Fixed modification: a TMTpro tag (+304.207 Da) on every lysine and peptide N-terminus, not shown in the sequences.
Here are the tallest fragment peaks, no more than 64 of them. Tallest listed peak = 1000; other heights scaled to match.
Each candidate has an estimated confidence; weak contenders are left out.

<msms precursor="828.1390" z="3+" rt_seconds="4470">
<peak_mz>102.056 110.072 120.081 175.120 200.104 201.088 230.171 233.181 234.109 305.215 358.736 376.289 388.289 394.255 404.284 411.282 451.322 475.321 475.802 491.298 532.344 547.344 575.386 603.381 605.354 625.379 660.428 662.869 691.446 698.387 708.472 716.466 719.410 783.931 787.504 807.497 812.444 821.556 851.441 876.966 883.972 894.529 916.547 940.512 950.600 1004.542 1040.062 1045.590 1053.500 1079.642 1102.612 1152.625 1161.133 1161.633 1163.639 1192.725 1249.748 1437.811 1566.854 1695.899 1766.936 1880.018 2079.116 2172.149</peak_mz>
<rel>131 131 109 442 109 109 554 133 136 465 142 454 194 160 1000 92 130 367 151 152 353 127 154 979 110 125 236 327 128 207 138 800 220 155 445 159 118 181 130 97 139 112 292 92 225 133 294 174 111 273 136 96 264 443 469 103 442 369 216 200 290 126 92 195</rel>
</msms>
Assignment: VAGALAEEGMGLEEITKR [99%]
Formula: C95[13C]14H186N24[15N]4O34S | Cleavages seen: 16 of 17 | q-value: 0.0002 | From protein: Triokinase/FMN cyclase (Tkfc, Q8VC30) | Order not fixed by the main ion series: T16-K17
Assignments: {"b(1)+": 404.284, "b(4)+": 603.381, "b(5)+": 716.466, "whole tag": 305.215, "a(1)+": 376.289, "b(6)+": 787.504, "y(8)+": 1249.748, "y(1)+": 175.120, "y(10)+": 1437.811, "b(2)+": 475.321, "b(3)+": 532.344, "y(17)++": 1040.062, "b(7)+": 916.547, "y(13)+": 1766.936, "y(6)+": 1079.642, "y(5)+": 950.600, "y(10)++": 719.410, "y(11)+": 1566.854, "y(12)+": 1695.899, "y(4)+": 821.556, "b(8)+": 1045.590, "y(11)++": 783.931, "a(4)+": 575.386, "y(5)++": 475.802, "y(13)++": 883.972, "y(3)+": 708.472, "b(9)+": 1102.612, "y(16)++": 1004.542, "imm(E)": 102.056, "y(3)-NH3+": 691.446, "y(14)+": 1880.018, "y(8)++": 625.379, "int(AGA)": 200.104, "int(AE)": 201.088, "y(7)+": 1192.725, "y(17)+": 2079.116, "y(4)++": 411.282, "y(14)++": 940.512}

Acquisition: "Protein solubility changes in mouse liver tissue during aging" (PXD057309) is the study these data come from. The biological source of the sample is Mus musculus. Sample details: run type: fraction series; material: liver; fraction: 40. Enzyme: trypsin. The spectra come from Orbitrap Exploris 480, and fragmentation was by HCD.